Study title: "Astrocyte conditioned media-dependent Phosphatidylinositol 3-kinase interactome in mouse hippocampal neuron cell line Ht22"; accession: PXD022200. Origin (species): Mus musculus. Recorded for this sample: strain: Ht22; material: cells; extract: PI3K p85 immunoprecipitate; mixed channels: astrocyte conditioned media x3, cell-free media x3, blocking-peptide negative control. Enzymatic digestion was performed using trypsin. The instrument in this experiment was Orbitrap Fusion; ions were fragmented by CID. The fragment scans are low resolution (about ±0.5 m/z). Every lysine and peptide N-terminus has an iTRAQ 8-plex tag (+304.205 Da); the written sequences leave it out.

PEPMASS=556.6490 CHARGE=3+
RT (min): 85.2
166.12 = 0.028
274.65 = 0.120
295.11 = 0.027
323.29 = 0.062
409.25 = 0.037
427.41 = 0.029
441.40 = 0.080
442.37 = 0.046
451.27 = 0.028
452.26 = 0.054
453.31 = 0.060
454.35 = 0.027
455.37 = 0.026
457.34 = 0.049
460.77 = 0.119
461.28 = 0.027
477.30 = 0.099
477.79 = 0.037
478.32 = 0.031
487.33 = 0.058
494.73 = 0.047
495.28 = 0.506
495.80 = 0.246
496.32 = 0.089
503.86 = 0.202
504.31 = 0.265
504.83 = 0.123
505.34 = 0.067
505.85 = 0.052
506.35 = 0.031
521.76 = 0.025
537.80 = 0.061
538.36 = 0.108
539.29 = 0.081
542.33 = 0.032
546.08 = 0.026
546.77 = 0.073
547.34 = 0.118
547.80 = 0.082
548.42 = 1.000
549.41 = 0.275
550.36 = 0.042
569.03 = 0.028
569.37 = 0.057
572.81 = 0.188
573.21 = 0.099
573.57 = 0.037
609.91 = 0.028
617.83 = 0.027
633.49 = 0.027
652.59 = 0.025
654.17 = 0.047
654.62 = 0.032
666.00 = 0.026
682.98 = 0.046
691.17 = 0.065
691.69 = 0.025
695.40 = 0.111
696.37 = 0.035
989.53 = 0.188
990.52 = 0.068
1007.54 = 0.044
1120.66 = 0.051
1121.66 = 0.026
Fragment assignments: 451.27 y(1) +K, 548.42 y(2) +P, 487.33 y(6)^2, 617.83 y(8)^2 +NF, 695.40 b(3) +ENF, 460.77 b(5)^2 +PQ, 1007.54 b(6) +S, 504.31 b(6)^2, 989.53 b(6)-H2O, 495.28 b(6)-H2O^2, 274.65 y(2)^2 or b(2)^2, 549.41 y(2) iso1, 696.37 b(3) iso1
Putative peptide: ENFPQSLPK (probable)
Calculated monoisotopic mass: 1666.9504 Da
Error: -15.1 ppm
Bonds covered: 6 of 8
Protein's organism: Mus musculus
Stretches of unproven order: N2-F3, P4-Q5